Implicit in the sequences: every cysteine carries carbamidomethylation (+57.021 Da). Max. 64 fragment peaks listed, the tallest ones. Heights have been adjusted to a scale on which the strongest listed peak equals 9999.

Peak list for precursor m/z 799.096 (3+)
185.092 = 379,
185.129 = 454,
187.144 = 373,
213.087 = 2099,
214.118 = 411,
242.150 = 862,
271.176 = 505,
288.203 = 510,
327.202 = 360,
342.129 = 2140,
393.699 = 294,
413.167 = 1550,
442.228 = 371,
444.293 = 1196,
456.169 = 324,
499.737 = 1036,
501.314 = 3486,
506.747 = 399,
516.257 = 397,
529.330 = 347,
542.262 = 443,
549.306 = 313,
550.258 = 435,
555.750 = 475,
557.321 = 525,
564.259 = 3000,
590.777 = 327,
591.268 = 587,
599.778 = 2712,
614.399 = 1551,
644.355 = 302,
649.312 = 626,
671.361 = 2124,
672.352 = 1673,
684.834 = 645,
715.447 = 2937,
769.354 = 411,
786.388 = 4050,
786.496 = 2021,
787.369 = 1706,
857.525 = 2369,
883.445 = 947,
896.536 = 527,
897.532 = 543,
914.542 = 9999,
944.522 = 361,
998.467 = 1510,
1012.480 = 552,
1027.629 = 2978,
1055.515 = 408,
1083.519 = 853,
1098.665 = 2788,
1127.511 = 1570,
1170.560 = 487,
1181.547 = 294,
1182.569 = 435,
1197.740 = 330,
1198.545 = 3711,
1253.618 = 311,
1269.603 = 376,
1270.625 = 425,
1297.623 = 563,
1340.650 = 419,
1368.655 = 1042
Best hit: DPFRGVNPDEAVALGAATLGGVLR
Probability: 99%
Modifications: none
Formula: C105H171N31O33
Theoretical neutral mass: 2394.2656 Da
Precursor neutral mass: 2394.266 Da
Order taken from the database: D1-P2, F3-R4, G5-V6, G21-V22, L23-R24
Peak assignments:
y(2) +LR	288.20
y(4) +GV	444.29
y(5) +G	501.31
y(6) +L	614.40
y(7) +T	715.45
y(9) +AA	857.53
y(10) +G	914.54
y(11) +L	1027.63
y(12) +A	1098.67
y(13) +V	1197.74
b(2) +DP	213.09
b(4) +FR	516.26
b(6) +GV	672.35
b(7) +N	786.39
b(7)++	393.70
b(8) +P	883.45
b(8)++	442.23
b(9) +D	998.47
b(9)++	499.74
b(10) +E	1127.51
b(10)++	564.26
b(11) +A	1198.55
b(11)++	599.78
b(12) +V	1297.62
b(12)++	649.31
b(13) +A	1368.66
b(13)++	684.83
y(2)-NH3	271.18
y(10)-H2O	896.54
b(10)-NH3++	555.75
b(11)-H2O++	590.78
b(11)-NH3++	591.27
a(2)	185.09
a(6)	644.36
a(11)	1170.56
internal-AL	185.13
internal-VN	214.12
internal-AVA	242.15
internal-LGGV	327.20
internal-PDE	342.13
internal-PDEA	413.17
internal-NPDE	456.17
internal-PFRGV	557.32
internal-PFRGVN	671.36
y(10)-H2O M+1	897.53

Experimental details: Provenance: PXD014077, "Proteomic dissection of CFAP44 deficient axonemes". Source species: Leishmania mexicana MHOM/GT/2001/U1103. Sample conditions: strain: MHOM/GT/2001/U1103 Cas9 T7; material: flagellar skeletons (axonemes) of promastigotes; genotype: parental (Cas9 T7); extract: detergent- and salt-insoluble flagellar skeleton fraction. Protein digestion was performed with trypsin. Precursors were fragmented using HCD; instrument: Q Exactive.